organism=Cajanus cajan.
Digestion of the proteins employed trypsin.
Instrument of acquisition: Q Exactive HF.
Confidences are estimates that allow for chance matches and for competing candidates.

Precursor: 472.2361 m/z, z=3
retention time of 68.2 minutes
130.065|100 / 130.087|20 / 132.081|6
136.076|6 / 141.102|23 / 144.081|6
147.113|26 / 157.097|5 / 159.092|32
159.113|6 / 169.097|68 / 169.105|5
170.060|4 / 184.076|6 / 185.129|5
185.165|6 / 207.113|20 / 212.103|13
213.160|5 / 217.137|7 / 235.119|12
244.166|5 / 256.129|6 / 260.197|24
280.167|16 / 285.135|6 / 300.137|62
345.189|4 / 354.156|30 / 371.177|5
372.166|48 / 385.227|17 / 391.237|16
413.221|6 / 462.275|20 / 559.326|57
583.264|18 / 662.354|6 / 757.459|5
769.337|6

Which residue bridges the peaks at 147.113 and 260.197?
Peak-to-peak difference 113.084; matches leucine or isoleucine (L/I), residue mass 113.084.

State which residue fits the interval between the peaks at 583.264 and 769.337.
The two peaks differ by 186.073; this matches tryptophan (W), residue mass 186.079.

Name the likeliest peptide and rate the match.
SFHPNWSPAMIK
Posterior probability: 99%

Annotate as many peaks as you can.
m/z 147.113: y1
m/z 260.197: y2
m/z 391.237: y3
m/z 462.275: y4
m/z 559.326: y5
m/z 280.167: y5²⁺
m/z 372.166: b3
m/z 583.264: b5
m/z 769.337: b6
m/z 130.087: y1-NH3
m/z 354.156: b3-H2O
m/z 207.113: a2
m/z 141.102: PA-CO internal
m/z 169.097: PA internal
m/z 212.103: PN internal
m/z 235.119: HP internal
m/z 256.129: SPA internal
m/z 285.135: FH internal
m/z 300.137: PAM internal
m/z 413.221: PAMI internal
m/z 159.092: imm(W)